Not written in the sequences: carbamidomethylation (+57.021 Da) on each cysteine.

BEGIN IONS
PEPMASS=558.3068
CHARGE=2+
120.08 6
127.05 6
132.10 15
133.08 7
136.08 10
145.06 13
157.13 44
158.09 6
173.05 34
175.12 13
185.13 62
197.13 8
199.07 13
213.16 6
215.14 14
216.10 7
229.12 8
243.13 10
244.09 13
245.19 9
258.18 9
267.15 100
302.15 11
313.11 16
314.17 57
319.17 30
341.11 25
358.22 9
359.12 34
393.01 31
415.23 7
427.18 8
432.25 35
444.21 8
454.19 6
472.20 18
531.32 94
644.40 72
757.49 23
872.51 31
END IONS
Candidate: N(deam)GADLIVIGSR (confidence 0.99)
Modifications: deamidation on N1
Molecular formula: C47H82N14O17
Explained intensity: 53%
Cleavages seen: 8 of 10
Neutral mass: 1114.599 Da
Peak annotations: 531.32 [y5], 644.40 [y6], 432.25 [y4], 173.05 [b2], 359.12 [b4], 872.51 [y8], 319.17 [y3], 341.11 [b4-H2O], 757.49 [y7], 472.20 [b5], 175.12 [y1], 244.09 [b3], 145.06 [a2], 302.15 [y3-NH3], 229.12 [int DL], 444.21 [a5], 415.23 [y4-NH3], 216.10 [a3], 454.19 [b5-H2O], 158.09 [y1-NH3], 213.16 [int IV]

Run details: The proteins underwent trypsin digestion. The instrument was Q Exactive. The software merged each recognised isotope cluster into one peak at charge 1.